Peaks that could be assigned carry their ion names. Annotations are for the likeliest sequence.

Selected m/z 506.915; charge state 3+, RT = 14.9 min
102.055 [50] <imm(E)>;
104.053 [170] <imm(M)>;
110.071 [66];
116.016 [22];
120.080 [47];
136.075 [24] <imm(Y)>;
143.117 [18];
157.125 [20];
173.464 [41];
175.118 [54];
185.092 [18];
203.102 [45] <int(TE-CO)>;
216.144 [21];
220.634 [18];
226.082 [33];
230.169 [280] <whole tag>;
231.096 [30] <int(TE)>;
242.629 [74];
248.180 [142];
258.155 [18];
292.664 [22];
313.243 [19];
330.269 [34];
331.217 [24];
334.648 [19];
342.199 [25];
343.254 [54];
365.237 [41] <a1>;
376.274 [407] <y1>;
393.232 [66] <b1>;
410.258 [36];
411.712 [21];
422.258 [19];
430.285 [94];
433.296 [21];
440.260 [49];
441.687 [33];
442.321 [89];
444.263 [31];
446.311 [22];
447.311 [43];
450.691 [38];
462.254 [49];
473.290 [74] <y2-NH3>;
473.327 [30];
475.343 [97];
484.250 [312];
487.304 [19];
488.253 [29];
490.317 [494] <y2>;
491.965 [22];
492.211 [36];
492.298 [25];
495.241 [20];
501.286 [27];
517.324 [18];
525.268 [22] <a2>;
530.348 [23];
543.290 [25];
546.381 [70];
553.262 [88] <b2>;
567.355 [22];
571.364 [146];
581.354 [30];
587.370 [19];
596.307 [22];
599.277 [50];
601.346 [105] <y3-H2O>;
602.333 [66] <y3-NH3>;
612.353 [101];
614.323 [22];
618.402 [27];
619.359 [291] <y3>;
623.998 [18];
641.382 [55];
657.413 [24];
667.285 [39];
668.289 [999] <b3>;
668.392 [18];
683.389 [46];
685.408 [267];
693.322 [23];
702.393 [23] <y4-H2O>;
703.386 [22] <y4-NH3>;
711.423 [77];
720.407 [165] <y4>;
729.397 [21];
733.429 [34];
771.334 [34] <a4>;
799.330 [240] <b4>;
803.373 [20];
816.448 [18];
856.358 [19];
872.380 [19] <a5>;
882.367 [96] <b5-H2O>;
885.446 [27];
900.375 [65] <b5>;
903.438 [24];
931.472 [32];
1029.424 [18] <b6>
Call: [TMT6plex]-YC[Carbamidomethyl]DMTENK[TMT6plex], 99%
Chemical formula: C58[13C]8H105N13[15N]2O21S2; Monoisotopic mass: 1517.7260 Da; Explained intensity: 54%; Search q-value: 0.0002; Protein match: Serine/threonine-protein phosphatase (CTHT_0028160, G0S7H5); Position in protein: 581-588; Order not shown by the fragments: none
Likely also present: [TMT6plex]-TVPNM[Oxidation]DIEK[TMT6plex]/3 at m/z 507.62, with 430.285 b2, 618.402 y3, 641.382 b4, 733.429 y4, 903.438 b6

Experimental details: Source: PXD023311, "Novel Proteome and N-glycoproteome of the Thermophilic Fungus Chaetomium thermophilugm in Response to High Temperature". Organism of origin: Thermochaetoides thermophila. Experimental condition: strain: CGMCC 3.17990; material: mycelium; medium: CCM medium; time: 3 days growth; temperature: 30, 50 and 55 °C mixed in one TMT set; fraction: 10. Protease used: trypsin. Instrument and fragmentation method: Q Exactive Plus, HCD.